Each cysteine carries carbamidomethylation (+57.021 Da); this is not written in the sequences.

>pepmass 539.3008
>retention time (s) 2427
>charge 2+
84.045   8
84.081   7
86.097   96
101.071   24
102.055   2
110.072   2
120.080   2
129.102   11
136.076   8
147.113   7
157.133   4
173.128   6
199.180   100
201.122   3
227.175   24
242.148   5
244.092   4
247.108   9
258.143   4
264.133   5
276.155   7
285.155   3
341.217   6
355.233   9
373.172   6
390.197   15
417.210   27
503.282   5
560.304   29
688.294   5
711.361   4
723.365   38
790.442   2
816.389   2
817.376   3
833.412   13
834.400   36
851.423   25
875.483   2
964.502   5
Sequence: LIQYGLNEK
Estimated probability: 99%
Modifications: none | Molecular formula: C49H80N12O15 | Calculated mass: 1076.5866 Da | Mass error: +0.4 ppm | Observed mass: 1076.587 Da | Residues the ladder does not order: none
Labelled peaks:
y1+ 147.113
y2+ 276.155
y3+ 390.197
y4+ 503.282
y5+ 560.304
y6+ 723.365
y7+ 851.423
y8+ 964.502
b2+ 227.175
b3+ 355.233
y1-H2O+ 129.102
y2-H2O+ 258.143
y3-NH3+ 373.172
y7-H2O+ 833.412
y7-NH3+ 834.400
y7-H2O++ 417.210
a2+ 199.180
IQ internal 242.148
NE internal 244.092
GLN internal 285.155
immonium E-H2O 84.045
immonium K-NH3 84.081
immonium L/I 86.097
immonium Q 101.071
immonium E 102.055
immonium Y 136.076

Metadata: In terms of species, the sample is from Nasonia vitripennis. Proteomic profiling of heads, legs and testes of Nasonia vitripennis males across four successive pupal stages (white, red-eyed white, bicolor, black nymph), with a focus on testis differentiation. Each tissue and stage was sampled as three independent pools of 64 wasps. Digestion: trypsin. Spectra from Q Exactive HF.